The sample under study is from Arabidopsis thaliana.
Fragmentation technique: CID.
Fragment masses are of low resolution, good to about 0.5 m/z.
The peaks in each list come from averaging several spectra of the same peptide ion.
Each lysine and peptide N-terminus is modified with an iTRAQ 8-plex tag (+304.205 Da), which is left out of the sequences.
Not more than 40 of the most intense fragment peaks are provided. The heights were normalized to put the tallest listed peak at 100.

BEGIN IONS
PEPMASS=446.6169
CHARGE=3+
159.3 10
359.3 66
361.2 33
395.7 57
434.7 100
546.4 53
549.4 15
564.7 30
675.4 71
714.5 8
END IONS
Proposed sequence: LQAGVNK
Confidence in the match: 0.90
Modifications: only the fixed ones | Elemental formula: C45[13C]14H104N16[15N]2O16 | Calculated monoisotopic mass: 1336.8288 Da | Bonds covered: 2 of 6 | Order taken from the database: L1-Q2, G4-K7
Matched peaks: 546.4: b2, 361.2: y4++